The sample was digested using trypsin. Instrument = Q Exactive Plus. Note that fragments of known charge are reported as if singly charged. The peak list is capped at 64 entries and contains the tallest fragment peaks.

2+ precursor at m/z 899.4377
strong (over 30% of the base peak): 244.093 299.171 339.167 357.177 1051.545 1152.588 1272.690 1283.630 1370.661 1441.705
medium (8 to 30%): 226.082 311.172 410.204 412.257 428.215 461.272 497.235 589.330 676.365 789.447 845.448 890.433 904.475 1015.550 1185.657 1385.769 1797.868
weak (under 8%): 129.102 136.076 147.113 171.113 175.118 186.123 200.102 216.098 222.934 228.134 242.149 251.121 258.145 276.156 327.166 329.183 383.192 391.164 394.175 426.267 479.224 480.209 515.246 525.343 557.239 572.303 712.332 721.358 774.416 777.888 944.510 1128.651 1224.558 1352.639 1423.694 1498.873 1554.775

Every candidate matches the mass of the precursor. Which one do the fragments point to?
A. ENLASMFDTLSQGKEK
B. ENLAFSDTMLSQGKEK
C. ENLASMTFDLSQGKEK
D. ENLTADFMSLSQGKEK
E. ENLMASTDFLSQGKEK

C; ENLASMTFDLSQGKEK. b and y ion matches: 17 for A, 14 for B, 19 for C, 12 for D and 14 for E.

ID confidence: confident, 99%
Fragment annotation:
  129.102 y1-H2O
  147.113 y1
  186.123 GK internal
  216.098 a2
  226.082 b2-H2O
  228.134 NL internal
  244.093 b2
  258.145 y2-H2O
  276.156 y2
  299.171 NLA internal
  329.183 a3
  339.167 b3-H2O
  357.177 b3
  391.164 ASMT internal
  410.204 b4-H2O
  428.215 b4
  461.272 y4
  497.235 b5-H2O
  515.246 b5
  572.303 y5-NH3
  589.330 y5
  676.365 y6
  721.358 y13++
  777.888 y14++
  789.447 y7
  890.433 prec-H2O++
  904.475 y8
  1051.545 y9
  1152.588 y10
  1283.630 y11
  1352.639 y12-H2O
  1370.661 y12
  1423.694 y13-H2O
  1441.705 y13
  1554.775 y14
  1797.868 prec